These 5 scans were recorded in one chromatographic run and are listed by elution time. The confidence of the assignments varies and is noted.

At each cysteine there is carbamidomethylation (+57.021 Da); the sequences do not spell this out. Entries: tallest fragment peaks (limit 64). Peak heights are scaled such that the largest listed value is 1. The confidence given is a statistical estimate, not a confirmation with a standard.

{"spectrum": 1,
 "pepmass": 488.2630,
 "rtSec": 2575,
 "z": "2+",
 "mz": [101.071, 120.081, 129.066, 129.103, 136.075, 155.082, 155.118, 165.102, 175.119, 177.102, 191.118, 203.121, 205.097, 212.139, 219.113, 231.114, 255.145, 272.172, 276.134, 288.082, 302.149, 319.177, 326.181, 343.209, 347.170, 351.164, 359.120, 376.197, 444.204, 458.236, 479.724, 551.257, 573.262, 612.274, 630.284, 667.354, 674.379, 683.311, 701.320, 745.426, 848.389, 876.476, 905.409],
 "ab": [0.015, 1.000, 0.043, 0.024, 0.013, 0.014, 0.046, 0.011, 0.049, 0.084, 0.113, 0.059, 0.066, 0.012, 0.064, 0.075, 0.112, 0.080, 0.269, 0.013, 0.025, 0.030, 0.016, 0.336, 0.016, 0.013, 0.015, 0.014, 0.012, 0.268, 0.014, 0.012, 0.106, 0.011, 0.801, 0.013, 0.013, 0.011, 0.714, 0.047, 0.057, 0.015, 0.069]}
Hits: unidentified

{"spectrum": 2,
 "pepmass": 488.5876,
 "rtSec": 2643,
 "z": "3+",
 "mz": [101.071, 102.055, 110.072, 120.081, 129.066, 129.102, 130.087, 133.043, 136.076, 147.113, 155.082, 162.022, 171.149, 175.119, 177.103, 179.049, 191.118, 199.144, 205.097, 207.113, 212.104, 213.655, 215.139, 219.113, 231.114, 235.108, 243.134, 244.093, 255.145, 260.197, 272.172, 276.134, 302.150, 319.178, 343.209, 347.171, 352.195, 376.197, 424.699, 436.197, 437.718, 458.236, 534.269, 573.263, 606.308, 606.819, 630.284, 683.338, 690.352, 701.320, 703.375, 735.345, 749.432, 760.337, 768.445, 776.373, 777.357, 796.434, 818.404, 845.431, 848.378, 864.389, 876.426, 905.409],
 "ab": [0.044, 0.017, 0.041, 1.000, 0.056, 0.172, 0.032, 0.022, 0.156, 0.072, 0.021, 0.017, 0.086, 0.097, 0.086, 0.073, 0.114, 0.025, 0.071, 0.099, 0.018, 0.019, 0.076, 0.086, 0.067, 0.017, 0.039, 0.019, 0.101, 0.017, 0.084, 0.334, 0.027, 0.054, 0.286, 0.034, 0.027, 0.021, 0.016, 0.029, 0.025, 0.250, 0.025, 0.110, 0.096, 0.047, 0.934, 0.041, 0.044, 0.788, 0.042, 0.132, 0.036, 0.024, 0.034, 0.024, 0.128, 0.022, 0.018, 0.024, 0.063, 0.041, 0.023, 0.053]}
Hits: no peptide assigned

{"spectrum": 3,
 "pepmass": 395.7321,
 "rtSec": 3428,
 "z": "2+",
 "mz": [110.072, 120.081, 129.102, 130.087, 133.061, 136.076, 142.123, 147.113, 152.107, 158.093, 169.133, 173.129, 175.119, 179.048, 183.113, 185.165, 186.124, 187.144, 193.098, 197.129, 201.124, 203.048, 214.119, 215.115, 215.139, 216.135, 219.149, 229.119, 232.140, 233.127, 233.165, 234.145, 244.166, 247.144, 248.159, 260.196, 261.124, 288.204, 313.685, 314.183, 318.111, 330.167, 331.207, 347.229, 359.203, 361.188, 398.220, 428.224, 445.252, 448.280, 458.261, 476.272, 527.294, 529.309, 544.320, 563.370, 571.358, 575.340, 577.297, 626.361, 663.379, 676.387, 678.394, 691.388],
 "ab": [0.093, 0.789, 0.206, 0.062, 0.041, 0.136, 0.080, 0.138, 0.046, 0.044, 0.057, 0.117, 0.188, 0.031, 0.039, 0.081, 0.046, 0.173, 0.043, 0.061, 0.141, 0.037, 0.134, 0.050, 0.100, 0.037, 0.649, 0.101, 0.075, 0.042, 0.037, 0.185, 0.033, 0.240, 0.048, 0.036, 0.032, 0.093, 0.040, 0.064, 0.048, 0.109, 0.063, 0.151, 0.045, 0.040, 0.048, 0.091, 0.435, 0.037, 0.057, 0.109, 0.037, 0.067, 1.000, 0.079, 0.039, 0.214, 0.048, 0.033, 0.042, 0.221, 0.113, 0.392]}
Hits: {"VFVNVGR": "highly likely"}
Annotation: Imm-F (120.081) | y_1-NH3 (158.093) | y_1 (175.119) | int(VN-CO) (186.124) | int(VN) (214.119) | y_2-NH3 (215.115) | a_2 (219.149) | y_2 (232.140) | b_2 (247.144) | y_3-NH3 (314.183) | y_3 (331.207) | int(FVN) (361.188) | y_4-NH3 (428.224) | y_4 (445.252) | y_5-NH3 (527.294) | y_5 (544.320) | y_6 (691.388)

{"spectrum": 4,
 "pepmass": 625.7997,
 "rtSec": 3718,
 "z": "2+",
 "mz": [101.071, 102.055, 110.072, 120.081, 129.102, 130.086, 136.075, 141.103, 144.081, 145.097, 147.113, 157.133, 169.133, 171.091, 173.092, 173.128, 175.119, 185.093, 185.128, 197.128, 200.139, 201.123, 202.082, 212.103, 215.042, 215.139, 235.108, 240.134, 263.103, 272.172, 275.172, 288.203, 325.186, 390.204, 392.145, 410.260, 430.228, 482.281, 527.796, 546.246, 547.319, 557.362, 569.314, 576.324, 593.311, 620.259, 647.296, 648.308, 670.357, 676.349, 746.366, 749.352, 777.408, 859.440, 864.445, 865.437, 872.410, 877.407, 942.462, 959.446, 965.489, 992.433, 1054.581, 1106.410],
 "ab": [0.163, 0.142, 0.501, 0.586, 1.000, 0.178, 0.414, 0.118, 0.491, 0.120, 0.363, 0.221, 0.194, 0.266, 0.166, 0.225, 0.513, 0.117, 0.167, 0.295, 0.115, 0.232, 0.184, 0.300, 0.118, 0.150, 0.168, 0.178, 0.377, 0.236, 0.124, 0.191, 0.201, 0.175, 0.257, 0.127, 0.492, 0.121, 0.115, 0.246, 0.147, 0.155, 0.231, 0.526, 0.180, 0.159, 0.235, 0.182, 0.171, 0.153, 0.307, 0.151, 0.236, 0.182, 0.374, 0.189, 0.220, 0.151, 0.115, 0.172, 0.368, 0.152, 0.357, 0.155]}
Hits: {"FDEIVEQDGAK": "highly likely"}
Annotation: Imm-Q (101.071) | Imm-E (102.055) | Imm-F (120.081) | y_1-H2O (129.102) | y_1-NH3 (130.086) | y_1 (147.113) | y_2-H2O (200.139) | y_2-NH3 (201.123) | a_2 (235.108) | b_2 (263.103) | y_3 (275.172) | y_4 (390.204) | b_3 (392.145) | y_8(2+) (430.228) | y_6 (647.296) | y_7 (746.366) | y_8 (859.440)

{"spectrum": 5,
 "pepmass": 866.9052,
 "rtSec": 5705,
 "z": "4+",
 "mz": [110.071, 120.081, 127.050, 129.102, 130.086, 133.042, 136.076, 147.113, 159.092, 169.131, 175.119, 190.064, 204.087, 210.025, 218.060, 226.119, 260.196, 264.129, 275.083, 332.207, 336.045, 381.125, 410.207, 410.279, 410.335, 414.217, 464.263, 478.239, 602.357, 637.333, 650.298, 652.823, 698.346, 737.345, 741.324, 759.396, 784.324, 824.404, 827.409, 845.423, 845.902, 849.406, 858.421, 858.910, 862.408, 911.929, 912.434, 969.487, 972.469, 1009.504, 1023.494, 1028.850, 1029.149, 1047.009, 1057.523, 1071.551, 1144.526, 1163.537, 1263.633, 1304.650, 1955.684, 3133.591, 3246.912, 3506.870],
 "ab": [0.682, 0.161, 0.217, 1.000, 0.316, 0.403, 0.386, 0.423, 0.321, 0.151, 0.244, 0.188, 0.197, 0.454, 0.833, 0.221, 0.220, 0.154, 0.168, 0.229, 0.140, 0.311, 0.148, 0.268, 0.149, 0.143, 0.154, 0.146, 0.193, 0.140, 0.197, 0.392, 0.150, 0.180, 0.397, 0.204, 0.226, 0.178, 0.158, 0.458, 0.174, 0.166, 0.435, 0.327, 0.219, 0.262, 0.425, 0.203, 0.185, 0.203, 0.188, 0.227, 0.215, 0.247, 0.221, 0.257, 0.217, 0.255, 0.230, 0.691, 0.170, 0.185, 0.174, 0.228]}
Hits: unknown

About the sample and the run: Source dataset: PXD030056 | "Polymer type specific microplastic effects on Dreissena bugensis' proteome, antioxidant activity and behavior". Source organism: Dreissena rostriformis bugensis. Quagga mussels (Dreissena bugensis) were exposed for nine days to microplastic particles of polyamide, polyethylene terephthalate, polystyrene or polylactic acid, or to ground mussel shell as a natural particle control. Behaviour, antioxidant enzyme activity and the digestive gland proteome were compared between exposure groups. Digestion was done with trypsin. What were the spectra measured on? Q Exactive HF-X.